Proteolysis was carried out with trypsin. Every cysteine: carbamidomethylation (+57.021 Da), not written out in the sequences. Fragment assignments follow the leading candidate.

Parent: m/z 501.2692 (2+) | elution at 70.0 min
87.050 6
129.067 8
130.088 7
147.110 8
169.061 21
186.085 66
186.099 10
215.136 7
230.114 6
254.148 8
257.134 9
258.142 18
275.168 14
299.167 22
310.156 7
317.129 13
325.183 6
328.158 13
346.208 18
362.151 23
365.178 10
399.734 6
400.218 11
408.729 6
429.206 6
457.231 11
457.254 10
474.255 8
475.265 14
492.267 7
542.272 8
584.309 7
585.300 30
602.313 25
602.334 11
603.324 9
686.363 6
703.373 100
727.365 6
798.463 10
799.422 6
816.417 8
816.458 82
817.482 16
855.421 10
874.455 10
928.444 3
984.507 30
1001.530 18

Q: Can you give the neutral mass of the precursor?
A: First m/z − 1.00728, then × 2: 1000.524 Da.

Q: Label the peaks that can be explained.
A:
mz,ion
147.110,y1 +K
275.168,y2 +Q
346.208,y3 +A
474.255,y4 +Q
602.334,y5 +Q
703.373,y6 +T
816.458,y7 +L
408.729,y7++
186.085,b2 +GQ
299.167,b3 +L
400.218,b4 +T
727.365,b7 +QQA
855.421,b8 +Q
130.088,y1-NH3
258.142,y2-NH3
457.231,y4-NH3
585.300,y5-NH3
799.422,y7-NH3
399.734,y7-H2O++
169.061,b2-NH3
492.267,parent-H2O++
1001.530,parent
215.136,int. LT
230.114,int. TQ
328.158,int. QQA
429.206,int. TQQA

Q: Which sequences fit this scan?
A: GQLTQQAQK (confidence 0.99)

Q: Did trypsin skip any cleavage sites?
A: No site was missed.

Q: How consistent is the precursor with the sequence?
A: The m/z should be 501.2724 in theory, so the error is -6.3 ppm.

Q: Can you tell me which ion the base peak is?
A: m/z 703.373 = y6; the last 6 residues (TQQAQK), charge 1+.

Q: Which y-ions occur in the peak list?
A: y1, y2, y3, y4, y5, y6 and y7.